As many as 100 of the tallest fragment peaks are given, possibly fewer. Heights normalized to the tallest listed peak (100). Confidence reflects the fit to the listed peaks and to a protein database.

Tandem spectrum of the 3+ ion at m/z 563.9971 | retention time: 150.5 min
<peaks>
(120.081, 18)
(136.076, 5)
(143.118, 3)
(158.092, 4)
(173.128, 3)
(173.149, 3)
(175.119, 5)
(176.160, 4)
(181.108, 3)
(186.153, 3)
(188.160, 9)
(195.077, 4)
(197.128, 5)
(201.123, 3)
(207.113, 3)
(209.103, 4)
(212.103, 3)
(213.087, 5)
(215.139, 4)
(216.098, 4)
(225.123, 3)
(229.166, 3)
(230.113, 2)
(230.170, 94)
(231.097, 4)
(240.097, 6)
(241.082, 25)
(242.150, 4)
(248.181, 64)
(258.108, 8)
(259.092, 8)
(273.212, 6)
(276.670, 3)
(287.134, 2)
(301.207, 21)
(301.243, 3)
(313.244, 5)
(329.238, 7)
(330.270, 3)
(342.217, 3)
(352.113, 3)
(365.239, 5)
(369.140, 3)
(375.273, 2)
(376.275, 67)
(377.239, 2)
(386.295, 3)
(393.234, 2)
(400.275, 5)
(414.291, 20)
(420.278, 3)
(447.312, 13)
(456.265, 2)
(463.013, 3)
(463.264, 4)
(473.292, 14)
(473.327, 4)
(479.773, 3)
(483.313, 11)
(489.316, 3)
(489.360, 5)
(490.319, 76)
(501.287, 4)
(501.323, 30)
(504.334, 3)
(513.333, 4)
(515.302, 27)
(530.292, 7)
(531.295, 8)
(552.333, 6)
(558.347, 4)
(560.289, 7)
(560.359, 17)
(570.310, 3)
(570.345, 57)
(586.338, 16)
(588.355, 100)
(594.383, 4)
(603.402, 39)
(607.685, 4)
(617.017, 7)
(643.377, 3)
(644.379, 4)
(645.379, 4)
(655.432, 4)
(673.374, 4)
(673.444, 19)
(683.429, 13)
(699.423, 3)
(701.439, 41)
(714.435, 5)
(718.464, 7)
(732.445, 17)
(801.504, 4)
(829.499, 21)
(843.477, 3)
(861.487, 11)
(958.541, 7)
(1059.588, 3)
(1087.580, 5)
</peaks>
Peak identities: 376.275 = y1+, 490.319 = y2+, 603.402 = y3+, 732.445 = y4+, 861.487 = y5+, 301.207 = b1+, 414.291 = b2+, 501.323 = b3+, 588.355 = b4+, 701.439 = b5+, 829.499 = b6+, 958.541 = b7+, 1087.580 = b8+, 473.292 = y2-NH3+, 714.435 = y4-H2O+, 843.477 = y5-H2O+, 483.313 = b3-H2O+, 570.345 = b4-H2O+, 683.429 = b5-H2O+, 273.212 = a1+, 386.295 = a2+, 473.327 = a3+, 560.359 = a4+, 673.444 = a5+, 801.504 = a6+, 1059.588 = a8+, 173.128 = internal LS-CO, 201.123 = internal LS, 230.113 = internal QE-CO, 231.097 = internal EE-CO, 240.097 = internal QE-H2O, 241.082 = internal EE-H2O, 242.150 = internal LQ, 258.108 = internal QE, 259.092 = internal EE, 230.170 = intact tag
Top hit: (+229.16)-ALSSLQEELNK(+229.16)
Confidence in the match: 0.99
Other contenders: none found
Matched intensity: 67% | Cleavages seen: 10 of 10 | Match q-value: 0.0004 | Precursor neutral mass: 1688.969 Da

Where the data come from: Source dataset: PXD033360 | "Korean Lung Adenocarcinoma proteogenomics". The material is from Homo sapiens. The sample: material: lung tissue; clinical group: never-smoker lung adenocarcinoma without EGFR or ALK alteration; extract: tryptic peptides, high-pH reversed-phase fraction, global proteome; fraction: 20. Protease for the digest: trypsin. Acquisition details: instrument Q Exactive, fragmentation HCD.